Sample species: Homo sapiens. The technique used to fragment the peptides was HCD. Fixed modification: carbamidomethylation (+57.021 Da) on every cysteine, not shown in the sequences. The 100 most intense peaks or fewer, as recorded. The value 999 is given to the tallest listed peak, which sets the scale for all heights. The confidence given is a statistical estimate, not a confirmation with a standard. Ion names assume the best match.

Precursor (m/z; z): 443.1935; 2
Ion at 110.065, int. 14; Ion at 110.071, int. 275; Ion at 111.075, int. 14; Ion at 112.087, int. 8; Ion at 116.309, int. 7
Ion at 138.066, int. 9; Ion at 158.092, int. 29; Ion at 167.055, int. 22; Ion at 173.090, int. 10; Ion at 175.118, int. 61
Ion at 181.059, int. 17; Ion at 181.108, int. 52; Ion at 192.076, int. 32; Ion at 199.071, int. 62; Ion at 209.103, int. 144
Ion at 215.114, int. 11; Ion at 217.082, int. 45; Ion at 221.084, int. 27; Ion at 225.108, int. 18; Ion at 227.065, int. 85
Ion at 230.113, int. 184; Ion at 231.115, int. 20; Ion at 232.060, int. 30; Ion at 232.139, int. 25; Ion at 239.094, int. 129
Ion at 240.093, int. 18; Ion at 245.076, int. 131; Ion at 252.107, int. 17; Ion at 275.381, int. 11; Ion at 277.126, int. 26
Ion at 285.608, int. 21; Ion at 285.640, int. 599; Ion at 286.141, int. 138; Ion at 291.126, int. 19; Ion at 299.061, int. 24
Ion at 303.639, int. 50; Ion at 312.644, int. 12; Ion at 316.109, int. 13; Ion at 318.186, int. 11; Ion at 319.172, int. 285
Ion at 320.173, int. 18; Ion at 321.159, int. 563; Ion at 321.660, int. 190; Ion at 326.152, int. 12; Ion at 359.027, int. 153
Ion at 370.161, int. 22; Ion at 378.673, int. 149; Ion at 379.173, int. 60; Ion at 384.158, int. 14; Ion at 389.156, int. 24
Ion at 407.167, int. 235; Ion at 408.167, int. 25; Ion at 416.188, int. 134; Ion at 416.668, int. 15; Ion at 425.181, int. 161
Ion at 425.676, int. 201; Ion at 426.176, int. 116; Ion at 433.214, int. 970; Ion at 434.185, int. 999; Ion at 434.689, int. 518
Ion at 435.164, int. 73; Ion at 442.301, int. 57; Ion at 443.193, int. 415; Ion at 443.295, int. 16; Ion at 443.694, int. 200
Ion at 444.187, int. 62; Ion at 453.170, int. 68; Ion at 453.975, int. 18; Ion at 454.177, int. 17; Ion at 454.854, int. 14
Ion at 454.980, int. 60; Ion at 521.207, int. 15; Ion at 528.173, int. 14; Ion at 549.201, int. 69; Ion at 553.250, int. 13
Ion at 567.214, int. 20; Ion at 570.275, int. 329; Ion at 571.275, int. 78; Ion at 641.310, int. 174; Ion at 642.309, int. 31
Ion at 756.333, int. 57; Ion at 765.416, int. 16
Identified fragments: y1 175.118; y2 232.139; y3 319.172; y4 433.214; y5 570.275; y5++ 285.640; y6 641.310; y6++ 321.159; y7 756.333; y7++ 378.673; b2 245.076; b4 453.170; b5 567.214; y1-NH3 158.092; y2-NH3 215.114; y4-NH3 416.188; y5-NH3 553.250; y5-NH3++ 277.126; y6-NH3++ 312.644; y7-NH3++ 370.161; b2-H2O 227.065; b4-H2O 435.164; b5-H2O 549.201; a2 217.082; precursor-H2O++ 434.185; precursor++ 443.193; AH-CO internal 181.108; AH internal 209.103; HN internal 252.107; H immonium 110.071; R-NH3 immonium 112.087; H immonium 13C 111.075; y5++ 13C 286.141; y3 13C 320.173; y6++ 13C 321.660; y7++ 13C 379.173; precursor-H2O++ 13C 434.689; precursor++ 13C 443.694; b4 13C 454.177; y5 13C 571.275; y6 13C 642.309
Peptide call: EDAHNSGR
Confidence in the match: 99%
Mods: none; Elemental formula: C33H52N14O15; Monoisotopic mass: 884.3737 Da; Bond coverage: 7 of 7; Protein: Ethanolamine-phosphate phospho-lyase (ETNPPL, Q8TBG4); Taxon: Homo sapiens; Neutral mass: 884.372 Da; Stretches of unproven order: none